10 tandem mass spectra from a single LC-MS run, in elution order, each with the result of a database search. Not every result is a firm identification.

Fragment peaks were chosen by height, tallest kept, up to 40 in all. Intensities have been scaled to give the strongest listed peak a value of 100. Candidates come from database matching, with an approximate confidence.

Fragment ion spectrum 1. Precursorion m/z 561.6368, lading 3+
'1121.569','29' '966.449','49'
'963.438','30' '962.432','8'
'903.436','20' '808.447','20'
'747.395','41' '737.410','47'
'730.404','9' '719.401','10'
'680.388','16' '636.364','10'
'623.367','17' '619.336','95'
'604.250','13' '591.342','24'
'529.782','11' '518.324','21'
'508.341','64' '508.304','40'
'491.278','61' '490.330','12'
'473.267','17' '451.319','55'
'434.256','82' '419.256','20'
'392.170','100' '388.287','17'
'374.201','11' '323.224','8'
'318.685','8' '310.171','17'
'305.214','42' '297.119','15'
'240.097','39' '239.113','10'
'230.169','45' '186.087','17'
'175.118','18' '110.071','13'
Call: (tmtpro)-Q(deam)GQQQAGGDGK(tmtpro)
Estimated probability: 0.99
Mods: a TMTpro tag on the N-terminus, deamidation on Q1 and a TMTpro tag on K11; Explained intensity: 52%; Protein match: Heterogeneous nuclear ribonucleoprotein U (Hnrnpu, Q8VEK3); Residues whose order the peaks leave open: none
Fragment ions: 186.09 int(GQ), 305.21 cleaved tag, 434.26 b1, 451.32 y1, 473.27 b2-H2O, 490.33 y2-H2O, 491.28 b2, 508.34 y2, 591.34 a3, 619.34 b3, 623.37 y3, 680.39 y4, 719.40 y5-H2O, 737.41 y5, 747.40 b4, 808.45 y6

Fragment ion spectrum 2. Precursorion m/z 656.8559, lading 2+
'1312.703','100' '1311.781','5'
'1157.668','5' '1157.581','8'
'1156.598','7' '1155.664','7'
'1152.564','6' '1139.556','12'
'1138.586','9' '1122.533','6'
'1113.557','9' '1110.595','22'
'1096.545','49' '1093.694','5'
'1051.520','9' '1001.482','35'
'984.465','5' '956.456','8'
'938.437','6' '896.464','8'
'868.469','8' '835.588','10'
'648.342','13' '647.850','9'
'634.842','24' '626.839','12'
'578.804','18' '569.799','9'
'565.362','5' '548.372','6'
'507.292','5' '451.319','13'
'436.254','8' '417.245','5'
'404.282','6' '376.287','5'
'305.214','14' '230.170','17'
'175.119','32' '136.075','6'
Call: no reliable match

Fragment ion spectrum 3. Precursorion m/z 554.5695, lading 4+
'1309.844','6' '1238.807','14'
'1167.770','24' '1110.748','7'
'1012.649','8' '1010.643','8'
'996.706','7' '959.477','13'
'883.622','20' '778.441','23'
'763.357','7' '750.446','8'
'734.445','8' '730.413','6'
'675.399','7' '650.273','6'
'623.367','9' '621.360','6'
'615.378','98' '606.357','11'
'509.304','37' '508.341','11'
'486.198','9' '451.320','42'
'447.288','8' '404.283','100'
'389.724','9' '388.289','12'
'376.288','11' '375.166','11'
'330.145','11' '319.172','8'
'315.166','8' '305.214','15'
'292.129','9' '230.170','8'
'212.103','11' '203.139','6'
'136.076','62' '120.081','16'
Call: NSIAYLDEAAGNLK(tmtpro)K(tmtpro)
Estimated probability: 0.99
Mods: a TMTpro tag on K14 and a TMTpro tag on K15; Explained intensity: 29%; Protein match: Collagen alpha-1(II) chain (Col2a1, P28481); Residues whose order the peaks leave open: N1-I3, A4-E8
Fragment ions: 136.08 imm Y, 305.21 cleaved tag, 315.17 b3, 451.32 y1, 883.62 y2, 996.71 y3, 1110.75 y4, 1167.77 y5, 1238.81 y6, 1309.84 y7

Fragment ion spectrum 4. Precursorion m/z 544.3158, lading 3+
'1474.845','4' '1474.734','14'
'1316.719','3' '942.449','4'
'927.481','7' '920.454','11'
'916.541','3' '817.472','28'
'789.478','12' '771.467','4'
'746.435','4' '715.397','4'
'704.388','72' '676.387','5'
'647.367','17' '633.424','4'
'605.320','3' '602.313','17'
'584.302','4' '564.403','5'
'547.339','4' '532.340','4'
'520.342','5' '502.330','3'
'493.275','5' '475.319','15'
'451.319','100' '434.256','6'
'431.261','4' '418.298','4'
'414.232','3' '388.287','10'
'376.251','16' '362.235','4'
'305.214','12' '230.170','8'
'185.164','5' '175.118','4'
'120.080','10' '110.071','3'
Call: (tmtpro)-AVGDGIVLC(triox)K(tmtpro)
Estimated probability: 0.90
Mods: a TMTpro tag on the N-terminus, trioxidation on C9 and a TMTpro tag on K10; Explained intensity: 68%; Residues whose order the peaks leave open: none
Fragment ions: 305.21 cleaved tag, 376.25 b1, 451.32 y1, 475.32 b2, 532.34 b3, 584.30 y2-H2O, 602.31 y2, 647.37 b4, 704.39 b5, 715.40 y3, 789.48 a6, 817.47 b6, 916.54 b7

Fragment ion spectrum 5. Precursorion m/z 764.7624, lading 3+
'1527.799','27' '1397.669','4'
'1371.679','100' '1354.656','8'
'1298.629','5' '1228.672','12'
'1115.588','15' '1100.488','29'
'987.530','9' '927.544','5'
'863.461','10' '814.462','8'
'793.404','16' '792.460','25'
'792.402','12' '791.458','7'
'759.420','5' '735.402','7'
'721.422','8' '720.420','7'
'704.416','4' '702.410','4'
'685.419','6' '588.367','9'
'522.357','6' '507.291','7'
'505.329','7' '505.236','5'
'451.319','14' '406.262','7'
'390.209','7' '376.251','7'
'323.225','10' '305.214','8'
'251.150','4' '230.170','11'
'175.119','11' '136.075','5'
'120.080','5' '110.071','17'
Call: (tmtpro)-Q(-nh3)LETIDQLHLEYAK(tmtpro)
Estimated probability: 0.65
Lower-ranked matches: (tmtpro)-QLETIDQ(-nh3)LHLEYAK(tmtpro) 0.05
The peaks do not settle the modification site.
Fragment ions (first sequence): 110.07 imm H, 136.08 imm Y, 305.21 cleaved tag, 451.32 y1, 505.33 y2-NH3, 522.36 y2, 685.42 y3, 759.42 b4, 814.46 y4, 927.54 y5, 987.53 b6, 1115.59 b7, 1228.67 b8

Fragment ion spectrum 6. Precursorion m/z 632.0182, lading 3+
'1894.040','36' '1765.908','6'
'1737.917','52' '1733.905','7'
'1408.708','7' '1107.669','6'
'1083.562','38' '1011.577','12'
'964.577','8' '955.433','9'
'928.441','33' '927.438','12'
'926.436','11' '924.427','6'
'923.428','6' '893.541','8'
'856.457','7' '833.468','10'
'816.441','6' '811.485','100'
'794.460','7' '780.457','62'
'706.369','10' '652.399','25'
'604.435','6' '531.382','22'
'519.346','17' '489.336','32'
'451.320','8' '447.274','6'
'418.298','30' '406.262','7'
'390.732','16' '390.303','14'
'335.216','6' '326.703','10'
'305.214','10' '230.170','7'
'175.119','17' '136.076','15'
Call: (tmtpro)-TLINAEDPPMIVVR with a sodium ion in place of a proton (+21.982 Da); the site is not settled
Estimated probability: 0.40
Fragment ions: 175.12 y1, 305.21 cleaved tag, 406.26 b1, 519.35 b2, 604.44 a3, 794.46 y7-NH3, 811.49 y7, 1083.56 b7, 1408.71 b10, 1894.04 p

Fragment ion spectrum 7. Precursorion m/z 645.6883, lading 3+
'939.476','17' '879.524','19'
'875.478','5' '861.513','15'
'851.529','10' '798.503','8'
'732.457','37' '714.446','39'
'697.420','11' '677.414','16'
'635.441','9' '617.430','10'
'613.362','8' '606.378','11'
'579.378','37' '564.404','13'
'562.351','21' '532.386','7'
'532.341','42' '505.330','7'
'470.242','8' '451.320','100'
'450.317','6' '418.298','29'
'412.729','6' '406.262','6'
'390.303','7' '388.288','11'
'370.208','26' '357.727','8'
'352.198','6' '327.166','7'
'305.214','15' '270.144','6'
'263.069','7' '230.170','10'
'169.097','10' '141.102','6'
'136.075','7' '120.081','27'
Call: (tmtpro)-LNISFPATGC(triox)QK(tmtpro)
Estimated probability: 0.75
Fragment ions: 120.08 imm F, 141.10 int(PA-CO), 169.10 int(PA), 270.14 int(PAT), 305.21 cleaved tag, 327.17 int(PATG), 390.30 a1, 418.30 b1, 451.32 y1, 532.34 b2, 562.35 y2-NH3, 579.38 y2, 617.43 a3, 714.45 b4-H2O, 732.46 b4, 851.53 a5, 861.51 b5-H2O, 879.52 b5

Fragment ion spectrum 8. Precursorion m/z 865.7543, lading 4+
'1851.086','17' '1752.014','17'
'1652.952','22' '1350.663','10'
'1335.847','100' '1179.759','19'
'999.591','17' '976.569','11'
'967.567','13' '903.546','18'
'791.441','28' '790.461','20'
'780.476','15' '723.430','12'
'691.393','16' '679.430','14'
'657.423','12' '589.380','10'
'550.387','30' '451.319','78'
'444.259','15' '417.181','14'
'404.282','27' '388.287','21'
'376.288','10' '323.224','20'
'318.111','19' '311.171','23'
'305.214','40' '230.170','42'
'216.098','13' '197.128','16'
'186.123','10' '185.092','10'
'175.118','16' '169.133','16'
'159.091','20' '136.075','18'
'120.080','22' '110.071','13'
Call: (tmtpro)-VETGVLK(tmtpro)P(ox)GM(ox)VVTFAPVNVTTEVK(tmtpro)
Estimated probability: 0.70
Fragment ions: 120.08 imm F, 169.13 int(PV-CO), 197.13 int(PV), 305.21 cleaved tag, 311.17 int(PVN), 318.11 int(P(ox)GM(ox)), 376.29 a1, 404.28 b1, 417.18 int(P(ox)GM(ox)V), 451.32 y1, 550.39 y2, 679.43 y3, 691.39 b4, 780.48 y4, 790.46 b5, 903.55 b6, 967.57 b13-H2O++, 976.57 b13++, 1335.85 b7, 1652.95 b10, 1752.01 b11, 1851.09 b12

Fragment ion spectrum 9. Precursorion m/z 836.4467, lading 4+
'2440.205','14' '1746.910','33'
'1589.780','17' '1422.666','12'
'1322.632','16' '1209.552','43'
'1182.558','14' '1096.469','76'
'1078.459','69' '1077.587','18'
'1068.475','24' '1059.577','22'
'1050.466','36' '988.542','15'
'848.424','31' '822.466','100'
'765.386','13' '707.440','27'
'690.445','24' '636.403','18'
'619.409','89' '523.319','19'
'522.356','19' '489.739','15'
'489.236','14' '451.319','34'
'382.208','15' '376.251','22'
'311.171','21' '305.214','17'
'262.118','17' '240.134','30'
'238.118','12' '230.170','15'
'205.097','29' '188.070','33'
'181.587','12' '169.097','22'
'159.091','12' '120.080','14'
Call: unidentified

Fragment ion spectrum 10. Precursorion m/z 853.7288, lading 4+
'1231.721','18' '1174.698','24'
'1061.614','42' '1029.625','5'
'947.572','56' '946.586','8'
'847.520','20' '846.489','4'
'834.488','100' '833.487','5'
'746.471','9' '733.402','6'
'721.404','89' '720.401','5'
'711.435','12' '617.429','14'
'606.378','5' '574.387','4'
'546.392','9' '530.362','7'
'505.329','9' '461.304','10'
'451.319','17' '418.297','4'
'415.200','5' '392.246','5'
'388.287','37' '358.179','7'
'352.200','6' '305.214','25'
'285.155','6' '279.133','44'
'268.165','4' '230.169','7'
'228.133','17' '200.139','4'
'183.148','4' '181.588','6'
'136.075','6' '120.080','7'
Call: (tmtpro)-SITDIINIGIGGSDLGPLM(ox)VTEALK(tmtpro)PY
Estimated probability: 0.80
Lower-ranked matches: (tmtpro)-SITDIINIGIGGSDLGP(ox)LMVTEALK(tmtpro)PY 0.10
The peaks do not settle the modification site.
Fragment ions (first sequence): 136.08 imm Y, 200.14 int(IN-CO), 228.13 int(IN), 268.17 int(LGP), 279.13 y2, 285.16 int(NIG), 305.21 cleaved tag, 358.18 int(PLM(ox)), 392.25 b1, 415.20 int(GPLM(ox)), 505.33 b2, 530.36 int(K(tmtpro)P), 546.39 int(LK(tmtpro)), 606.38 b3, 617.43 int(ALK(tmtpro)), 711.44 y3, 721.40 b4, 746.47 int(EALK(tmtpro)), 834.49 b5, 947.57 b6, 1061.61 b7, 1174.70 b8, 1231.72 b9

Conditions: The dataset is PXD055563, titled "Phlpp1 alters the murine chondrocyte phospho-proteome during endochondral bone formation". Species sampled: Mus musculus. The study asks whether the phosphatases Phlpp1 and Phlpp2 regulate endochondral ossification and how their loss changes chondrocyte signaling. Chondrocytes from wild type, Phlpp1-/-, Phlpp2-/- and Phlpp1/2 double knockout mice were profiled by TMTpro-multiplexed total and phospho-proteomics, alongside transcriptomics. The sample: material: chondrocytes; extract: total protein (unenriched); fraction: 04. Proteins were digested with trypsin. Instrument: Orbitrap Fusion Lumos.